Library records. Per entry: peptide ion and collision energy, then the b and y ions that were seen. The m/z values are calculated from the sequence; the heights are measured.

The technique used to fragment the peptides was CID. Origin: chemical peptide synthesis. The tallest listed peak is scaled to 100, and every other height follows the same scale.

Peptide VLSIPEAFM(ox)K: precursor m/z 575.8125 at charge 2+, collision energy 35
213.160; 12 <b2>
294.148; 2 <y2>
300.192; 7 <b3>
321.152; 1 <y5^2>
369.678; 9 <y6^2>
413.276; 11 <b4>
426.220; 4 <y7^2>
441.217; 4 <y3>
469.736; 5 <y8^2>
510.329; 5 <b5>
512.254; 8 <y4>
526.278; 6 <y9^2>
639.371; 2 <b6>
641.296; 2 <y5>
710.408; 1 <b7>
738.349; 100 <y6>
851.433; 8 <y7>
857.477; 1 <b8>
938.465; 42 <y8>
1004.512; 6 <b9>
1051.549; 1 <y9>

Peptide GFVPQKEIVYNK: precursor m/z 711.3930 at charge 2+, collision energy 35
205.097; 1 <b2>
261.156; 2 <y2>
304.166; 2 <b3>
393.711; 1 <b7^2>
401.218; 1 <b4>
424.219; 8 <y3>
447.258; 1 <y7^2>
450.253; 1 <b8^2>
499.787; 1 <b9^2>
511.287; 1 <y8^2>
523.287; 5 <y4>
529.277; 1 <b5>
559.814; 100 <y9^2>
581.319; 1 <b10^2>
609.348; 15 <y10^2>
636.372; 4 <y5>
638.340; 1 <b11^2>
657.372; 1 <b6>
682.882; 1 <y11^2>
765.414; 5 <y6>
786.414; 2 <b7>
893.509; 7 <y7>
899.499; 4 <b8>
998.567; 9 <b9>
1021.568; 2 <y8>
1118.620; 40 <y9>
1161.630; 5 <b10>
1217.689; 1 <y10>
1275.673; 2 <b11>

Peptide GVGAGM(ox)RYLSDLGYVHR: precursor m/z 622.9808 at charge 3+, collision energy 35
175.119; 1 <y1>
206.127; 1 <y3^2>
214.119; 2 <b3>
285.156; 2 <b4>
287.658; 3 <y4^2>
312.178; 7 <y2>
316.169; 6 <y5^2>
323.160; 1 <b7^2>
342.177; 1 <b5>
372.711; 18 <y6^2>
411.246; 17 <y3>
430.225; 4 <y7^2>
461.234; 7 <b9^2>
473.741; 8 <y8^2>
489.213; 2 <b6>
504.750; 5 <b10^2>
530.283; 12 <y9^2>
562.264; 24 <b11^2>
574.310; 20 <y4>
611.814; 61 <y10^2>
618.806; 1 <b12^2>
631.331; 53 <y5>
645.314; 2 <b7>
647.316; 14 <b13^2>
689.865; 5 <y11^2>
728.848; 5 <b14^2>
744.415; 15 <y6>
763.383; 3 <y12^2>
778.382; 2 <b15^2>
791.893; 37 <y13^2>
808.377; 7 <b8>
827.412; 13 <y14^2>
846.912; 19 <b16^2>
855.923; 100 <y15^2>
859.442; 8 <y7>
905.457; 1 <y16^2>
921.461; 5 <b9>
946.474; 17 <y8>
1008.493; 2 <b10>
1059.558; 5 <y9>
1123.520; 9 <b11>
1222.621; 1 <y10>
1236.604; 2 <b12>
1293.626; 1 <b13>
1555.757; 1 <b15>

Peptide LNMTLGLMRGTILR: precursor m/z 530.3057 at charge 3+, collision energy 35
175.119; 1 <y1>
201.147; 1 <y3^2>
228.134; 15 <b2>
280.182; 1 <y5^2>
288.203; 1 <y2>
358.232; 1 <y6^2>
359.175; 4 <b3>
401.287; 1 <y3>
423.753; 5 <y7^2>
460.222; 3 <b4>
480.295; 4 <y8^2>
502.335; 10 <y4>
508.805; 25 <y9^2>
515.780; 6 <b9^2>
544.291; 1 <b10^2>
559.356; 3 <y5>
565.347; 25 <y10^2>
573.307; 6 <b5>
594.815; 1 <b11^2>
615.871; 45 <y11^2>
630.328; 1 <b6>
651.357; 1 <b12^2>
681.391; 100 <y12^2>
707.899; 1 <b13^2>
715.457; 1 <y6>
738.413; 23 <y13^2>
743.412; 2 <b7>
846.498; 1 <y7>
874.453; 1 <b8>
959.582; 1 <y8>
1030.554; 1 <b9>
1188.623; 1 <b11>

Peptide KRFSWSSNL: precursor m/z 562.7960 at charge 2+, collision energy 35
246.145; 34 <y2>
260.156; 1 <b4^2>
285.203; 21 <b2>
333.177; 14 <y3>
353.195; 7 <b5^2>
396.711; 11 <b6^2>
420.209; 17 <y4>
432.272; 14 <b3>
440.227; 27 <b7^2>
519.304; 22 <b4>
606.288; 11 <y5>
693.320; 4 <y6>
705.383; 100 <b5>
792.415; 45 <b6>
840.389; 11 <y7>
879.447; 42 <b7>
993.490; 10 <b8>
996.490; 24 <y8>

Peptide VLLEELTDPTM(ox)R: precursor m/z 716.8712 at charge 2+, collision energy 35
213.160; 3 <b2>
322.154; 2 <y2>
326.244; 5 <b3>
368.668; 1 <y6^2>
423.202; 2 <y3>
425.210; 1 <y7^2>
455.286; 8 <b4>
489.732; 1 <y8^2>
520.255; 100 <y4>
554.253; 2 <y9^2>
584.329; 17 <b5>
610.795; 28 <y10^2>
635.282; 74 <y5>
667.337; 10 <y11^2>
697.413; 42 <b6>
736.329; 73 <y6>
798.461; 21 <b7>
849.413; 34 <y7>
913.488; 53 <b8>
978.456; 29 <y8>
1010.540; 1 <b9>
1107.499; 19 <y9>
1111.588; 2 <b10>
1220.583; 11 <y10>
1258.624; 3 <b11>
1333.667; 1 <y11>

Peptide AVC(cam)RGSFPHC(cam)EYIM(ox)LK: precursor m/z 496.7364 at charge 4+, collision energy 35
147.113; 1 <y1>
171.113; 2 <b2>
204.120; 1 <y3^2>
244.126; 1 <b4^2>
260.197; 1 <y2>
316.153; 1 <b6^2>
331.143; 1 <b3>
338.164; 1 <b9^3>
342.193; 1 <y5^2>
389.687; 1 <b7^2>
391.508; 1 <b10^3>
402.860; 1 <y9^3>
406.715; 1 <y6^2>
407.232; 1 <y3>
434.522; 1 <b11^3>
451.883; 1 <y10^3>
480.893; 2 <y11^3>
487.245; 3 <b4>
488.876; 1 <b12^3>
506.743; 1 <b9^2>
520.316; 1 <y4>
544.266; 1 <b5>
551.934; 2 <y13^3>
555.260; 1 <y8^2>
603.786; 5 <y9^2>
605.278; 100 <y14^3>
613.278; 1 <b15^3>
631.298; 1 <b6>
638.300; 10 <y15^3>
651.279; 1 <b11^2>
677.320; 1 <y10^2>
683.380; 1 <y5>
720.836; 1 <y11^2>
732.811; 1 <b12^2>
749.347; 1 <y12^2>
778.366; 1 <b7>
789.353; 1 <b13^2>
812.422; 1 <y6>
827.397; 1 <y13^2>
862.871; 1 <b14^2>
875.419; 1 <b8>
907.413; 1 <y14^2>
956.947; 1 <y15^2>
972.453; 1 <y7>
1012.478; 1 <b9>

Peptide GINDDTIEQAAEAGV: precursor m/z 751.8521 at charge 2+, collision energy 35
246.145; 5 <y3>
285.156; 3 <b3>
375.187; 16 <y4>
400.183; 11 <b4>
446.225; 16 <y5>
515.210; 10 <b5>
517.262; 27 <y6>
616.257; 31 <b6>
645.320; 58 <y7>
729.341; 100 <b7>
774.363; 97 <y8>
858.384; 30 <b8>
887.447; 21 <y9>
986.443; 43 <b9>
988.495; 14 <y10>
1057.480; 27 <b10>
1103.521; 4 <y11>
1128.517; 36 <b11>
1218.548; 4 <y12>
1257.559; 27 <b12>
1328.596; 11 <b13>
1332.591; 1 <y13>
1385.618; 3 <b14>

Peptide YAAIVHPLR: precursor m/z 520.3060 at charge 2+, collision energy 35
175.119; 8 <y1>
235.108; 26 <b2>
261.661; 8 <y4^2>
288.203; 3 <y2>
306.145; 40 <b3>
311.195; 7 <y5^2>
328.182; 1 <b6^2>
367.737; 13 <y6^2>
385.256; 52 <y3>
403.256; 82 <y7^2>
419.229; 22 <b4>
433.250; 1 <b8^2>
438.774; 20 <y8^2>
522.315; 2 <y4>
621.383; 100 <y5>
655.356; 31 <b6>
734.467; 23 <y6>
752.409; 1 <b7>
805.504; 28 <y7>
865.493; 4 <b8>
876.541; 2 <y8>